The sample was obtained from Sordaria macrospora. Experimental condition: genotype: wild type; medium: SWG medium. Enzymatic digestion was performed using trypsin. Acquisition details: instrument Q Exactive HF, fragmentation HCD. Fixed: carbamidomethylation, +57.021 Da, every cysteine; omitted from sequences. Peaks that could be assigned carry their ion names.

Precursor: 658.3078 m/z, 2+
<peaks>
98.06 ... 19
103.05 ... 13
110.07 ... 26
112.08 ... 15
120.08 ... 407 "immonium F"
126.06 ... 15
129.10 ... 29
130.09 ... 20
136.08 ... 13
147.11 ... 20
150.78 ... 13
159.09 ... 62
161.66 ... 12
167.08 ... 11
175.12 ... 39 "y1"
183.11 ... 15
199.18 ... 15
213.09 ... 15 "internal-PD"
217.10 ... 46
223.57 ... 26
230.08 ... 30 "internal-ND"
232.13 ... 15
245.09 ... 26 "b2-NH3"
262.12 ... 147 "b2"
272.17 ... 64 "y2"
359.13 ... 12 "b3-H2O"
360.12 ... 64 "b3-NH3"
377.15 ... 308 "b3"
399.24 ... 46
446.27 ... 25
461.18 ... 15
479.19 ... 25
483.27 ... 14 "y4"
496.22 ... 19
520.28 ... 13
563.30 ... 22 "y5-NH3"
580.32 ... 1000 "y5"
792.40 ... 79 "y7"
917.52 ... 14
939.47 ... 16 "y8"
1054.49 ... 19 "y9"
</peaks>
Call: FNDFPDPPNPR
P(correct): 99%
Alternative assignments: n/a
Mods: none; Monoisotopic mass: 1314.5993 Da; Bond coverage: 7 of 10; Protein match: Mediator of RNA polymerase II transcription subunit 18 (MED18, A0A8S8ZHE7); Protein's organism: Sordaria macrospora